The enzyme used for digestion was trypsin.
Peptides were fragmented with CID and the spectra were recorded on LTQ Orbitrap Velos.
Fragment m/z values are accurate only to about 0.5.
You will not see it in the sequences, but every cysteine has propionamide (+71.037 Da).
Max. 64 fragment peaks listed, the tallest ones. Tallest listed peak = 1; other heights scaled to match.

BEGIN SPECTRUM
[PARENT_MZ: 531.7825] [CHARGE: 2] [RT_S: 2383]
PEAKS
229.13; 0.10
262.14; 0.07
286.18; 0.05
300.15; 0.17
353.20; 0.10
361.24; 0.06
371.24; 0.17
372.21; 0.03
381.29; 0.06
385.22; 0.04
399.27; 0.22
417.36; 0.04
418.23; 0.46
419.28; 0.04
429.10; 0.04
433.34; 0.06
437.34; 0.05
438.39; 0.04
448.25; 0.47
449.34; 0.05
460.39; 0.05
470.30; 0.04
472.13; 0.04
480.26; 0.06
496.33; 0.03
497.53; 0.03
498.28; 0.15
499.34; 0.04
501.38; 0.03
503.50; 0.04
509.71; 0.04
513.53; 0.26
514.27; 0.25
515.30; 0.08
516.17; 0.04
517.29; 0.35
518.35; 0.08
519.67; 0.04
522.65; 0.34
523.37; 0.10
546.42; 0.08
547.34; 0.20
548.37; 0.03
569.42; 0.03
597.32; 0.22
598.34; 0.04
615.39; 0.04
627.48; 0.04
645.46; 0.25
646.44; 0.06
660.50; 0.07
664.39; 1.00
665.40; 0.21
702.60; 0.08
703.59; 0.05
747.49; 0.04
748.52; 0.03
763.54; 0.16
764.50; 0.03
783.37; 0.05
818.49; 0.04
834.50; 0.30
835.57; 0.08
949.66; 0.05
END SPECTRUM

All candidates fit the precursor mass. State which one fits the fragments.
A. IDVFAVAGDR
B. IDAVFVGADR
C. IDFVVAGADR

B; IDAVFVGADR. Matched b and y fragment ions: 8 for A, 14 for B and 8 for C.

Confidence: 99%
Marked peaks:
664.39,y6
418.23,y4
517.29,y5
522.65,prec-H2O(2+)
834.50,y8
645.46,b6
399.27,b4
665.40,y6 isotope
300.15,b3
371.24,a4
763.54,y7
229.13,b2
518.35,y5 isotope
546.42,b5
835.57,y8 isotope
361.24,y3
381.29,b4-H2O
949.66,y9
419.28,y4 isotope
627.48,b6-H2O
764.50,y7 isotope